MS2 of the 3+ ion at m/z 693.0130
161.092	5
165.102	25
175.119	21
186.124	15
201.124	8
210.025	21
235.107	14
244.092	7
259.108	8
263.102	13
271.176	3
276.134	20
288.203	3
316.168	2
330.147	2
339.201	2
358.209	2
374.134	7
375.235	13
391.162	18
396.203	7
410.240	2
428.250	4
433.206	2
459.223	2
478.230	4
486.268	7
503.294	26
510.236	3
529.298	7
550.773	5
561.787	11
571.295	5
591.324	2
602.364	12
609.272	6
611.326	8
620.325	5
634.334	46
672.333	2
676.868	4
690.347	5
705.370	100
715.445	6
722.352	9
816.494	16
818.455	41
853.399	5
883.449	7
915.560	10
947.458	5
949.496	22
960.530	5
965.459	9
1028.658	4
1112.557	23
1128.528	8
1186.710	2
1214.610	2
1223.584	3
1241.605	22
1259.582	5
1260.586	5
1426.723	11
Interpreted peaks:
mz,ion
175.119,y1
186.124,internal GK
201.124,internal SL
235.107,internal DF-CO
244.092,internal QD
259.108,b2-NH3
263.102,internal DF
271.176,y2-NH3
276.134,b2
288.203,y2
316.168,internal MIA
358.209,y3-NH3
374.134,b3-NH3
375.235,y3
391.162,b3
428.250,internal LGKE
433.206,internal DFLG
478.230,internal GKEY
486.268,y4-NH3
503.294,y4
634.334,y5
705.370,y6
722.352,b12^2+
818.455,y7
947.458,b8-H2O
949.496,y8
1112.557,y9
1128.528,b9
1223.584,y10-H2O
1241.605,y10
1259.582,b10
1260.586,b10 M+1
1426.723,y12
Leading candidate: FQDFLGKEYMIAMQSLR
Posterior probability: 99%
Chemical formula: C94H145N23O26S2 | Calculated monoisotopic mass: 2076.0173 Da | Precursor mass error: -0.0 ppm | Explained intensity: 70% | Backbone bonds with an ion: 13 of 16 | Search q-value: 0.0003 | Source protein: Serotransferrin (LOC106599563, A0A1S3R1U4)

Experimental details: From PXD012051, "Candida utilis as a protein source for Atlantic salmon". Organism(s): Salmo salar. Conditions of this sample: material: blood plasma. Proteolytic enzyme: trypsin. The instrument was Q Exactive.